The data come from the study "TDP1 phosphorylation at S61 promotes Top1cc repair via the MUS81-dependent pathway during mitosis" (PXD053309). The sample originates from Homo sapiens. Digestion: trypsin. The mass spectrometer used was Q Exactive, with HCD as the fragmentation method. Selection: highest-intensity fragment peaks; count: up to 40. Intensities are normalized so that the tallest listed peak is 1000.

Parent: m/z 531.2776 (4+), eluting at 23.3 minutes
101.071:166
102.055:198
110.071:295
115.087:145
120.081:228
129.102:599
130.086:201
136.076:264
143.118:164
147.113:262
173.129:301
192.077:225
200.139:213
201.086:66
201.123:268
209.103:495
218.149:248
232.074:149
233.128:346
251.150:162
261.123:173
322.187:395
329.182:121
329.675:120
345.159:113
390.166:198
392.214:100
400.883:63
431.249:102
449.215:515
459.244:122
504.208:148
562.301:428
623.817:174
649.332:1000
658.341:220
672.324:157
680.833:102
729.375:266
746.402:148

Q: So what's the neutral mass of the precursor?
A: 2121.081 Da, which is the difference m/z − 1.00728 multiplied by 4.

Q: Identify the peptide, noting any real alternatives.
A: AHLHAQAKPYENISLCQAK
Chance of being right: 99%
Other possibilities: n/a

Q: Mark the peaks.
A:
immonium Q	101.071
immonium E	102.055
immonium H	110.071
y1-H2O	129.102
y1-NH3	130.086
immonium Y	136.076
y1	147.113
y2-H2O	200.139
y2-NH3	201.123
b2	209.103
y2	218.149
internal CQ	232.074
internal PY-CO	233.128
internal HL	251.150
internal PY	261.123
b3	322.187
y3-NH3	329.182
b6^2	329.675
internal LCQ	345.159
internal PYE	390.166
a4	431.249
y4	449.215
b4	459.244
internal PYEN	504.208
y5	562.301
b11^2	623.817
y6	649.332
b6	658.341
b12-NH3^2	672.324
b12^2	680.833
b7	729.375

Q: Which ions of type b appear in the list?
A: b2, b3, b4, b6, b7, b11 and b12.

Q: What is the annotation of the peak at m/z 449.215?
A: m/z 449.215 is labelled y4, which refers to the last 4 residues (CQAK), charge 1+.

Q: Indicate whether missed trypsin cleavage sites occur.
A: There are none.